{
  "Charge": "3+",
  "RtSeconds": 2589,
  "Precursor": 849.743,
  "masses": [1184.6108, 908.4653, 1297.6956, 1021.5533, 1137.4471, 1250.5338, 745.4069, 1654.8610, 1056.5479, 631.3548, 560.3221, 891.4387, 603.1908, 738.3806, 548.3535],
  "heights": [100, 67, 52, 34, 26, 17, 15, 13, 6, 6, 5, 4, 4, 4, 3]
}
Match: TAAYQNDEEDIIYIYNAYLHK
Probability: 0.90
Other candidates: none close
Molecular formula: C116H167N27O38 | Monoisotopic mass: 2546.1965 Da | Matched intensity: 95% | Cleavages seen: 9 of 20 | Precursor neutral mass: 2546.207 Da | Order not fixed by the main ion series: T1-E8, E9-D10, Y18-K21
Peak identities: 1184.6108 -> y9; 908.4653 -> y7; 1297.6956 -> y10; 1021.5533 -> y8; 1137.4471 -> b10; 1250.5338 -> b11; 745.4069 -> y6; 1654.8610 -> y13; 631.3548 -> y5; 560.3221 -> y4; 891.4387 -> y7-17

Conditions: The sample under study is from Arabidopsis thaliana. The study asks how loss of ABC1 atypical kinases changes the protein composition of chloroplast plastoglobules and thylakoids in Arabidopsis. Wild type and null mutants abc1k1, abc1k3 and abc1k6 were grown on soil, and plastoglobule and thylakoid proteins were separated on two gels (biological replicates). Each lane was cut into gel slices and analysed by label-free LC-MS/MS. Sample details: strain: Col-0; time: 2.5 weeks growth; medium: soil, 16 hour photoperiod. Digested with trypsin. Instrument used: Q Exactive.